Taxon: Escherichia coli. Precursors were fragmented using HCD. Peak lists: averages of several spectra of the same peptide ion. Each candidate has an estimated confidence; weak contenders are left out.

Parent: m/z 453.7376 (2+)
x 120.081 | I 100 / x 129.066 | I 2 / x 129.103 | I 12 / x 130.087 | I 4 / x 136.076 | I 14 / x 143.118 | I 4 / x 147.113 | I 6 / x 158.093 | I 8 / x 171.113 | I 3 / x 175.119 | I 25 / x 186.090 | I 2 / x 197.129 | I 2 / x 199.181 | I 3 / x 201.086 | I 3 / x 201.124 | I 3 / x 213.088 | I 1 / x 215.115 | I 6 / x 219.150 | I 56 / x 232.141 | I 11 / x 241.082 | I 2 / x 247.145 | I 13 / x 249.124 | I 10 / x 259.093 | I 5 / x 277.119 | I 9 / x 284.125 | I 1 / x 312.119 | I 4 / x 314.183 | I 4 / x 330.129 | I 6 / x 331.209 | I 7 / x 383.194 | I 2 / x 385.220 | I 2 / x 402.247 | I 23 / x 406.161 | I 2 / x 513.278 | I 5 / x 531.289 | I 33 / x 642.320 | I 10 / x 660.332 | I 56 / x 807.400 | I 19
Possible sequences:
* VFEEAVGR, high
PTMs: none; Formula: C40H63N11O13; Calculated monoisotopic mass: 905.4607 Da; Residues the ladder does not order: none
Labelled peaks: 120.08: immonium F, 143.12: internal-AV-CO, 158.09: y1-NH3, 171.11: internal-AV, 175.12: y1, 201.09: internal-EA, 215.12: y2-NH3, 219.15: a2, 232.14: y2, 241.08: internal-EE-H2O, 247.15: b2, 249.12: internal-FE-CO, 259.09: internal-EE, 277.12: internal-FE, 312.12: internal-EEA-H2O, 314.18: y3-NH3, 330.13: internal-EEA, 331.21: y3, 385.22: y4-NH3, 402.25: y4, 406.16: internal-FEE, 513.28: y5-H2O, 531.29: y5, 642.32: y6-H2O, 660.33: y6, 807.40: y7